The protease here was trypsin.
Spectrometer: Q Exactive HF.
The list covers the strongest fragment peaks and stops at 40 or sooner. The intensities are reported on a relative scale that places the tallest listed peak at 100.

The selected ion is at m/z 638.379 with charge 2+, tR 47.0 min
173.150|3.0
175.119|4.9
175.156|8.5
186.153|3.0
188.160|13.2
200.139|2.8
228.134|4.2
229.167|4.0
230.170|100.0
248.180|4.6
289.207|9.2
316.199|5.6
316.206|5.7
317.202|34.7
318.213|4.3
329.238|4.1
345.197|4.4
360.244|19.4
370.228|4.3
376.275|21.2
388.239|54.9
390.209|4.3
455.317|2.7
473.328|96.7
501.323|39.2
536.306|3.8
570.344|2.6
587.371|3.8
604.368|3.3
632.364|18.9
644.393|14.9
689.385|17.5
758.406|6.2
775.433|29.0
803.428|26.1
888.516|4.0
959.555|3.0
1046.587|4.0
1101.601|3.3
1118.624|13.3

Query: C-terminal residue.
That is lysine (K).

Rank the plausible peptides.
1) [TMT6plex]-SAIMGNPK[TMT6plex] | 99%

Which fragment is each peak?
376.275  y1
473.328  y2
587.371  y3
644.393  y4
775.433  y5
888.516  y6
959.555  y7
317.202  b1
388.239  b2
501.323  b3
632.364  b4
689.385  b5
803.428  b6
455.317  y2-18
570.344  y3-17
758.406  y5-17
370.228  b2-18
289.207  a1
360.244  a2
604.368  a4
230.170  intact tag

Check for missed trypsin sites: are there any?
Missed cleavages: none.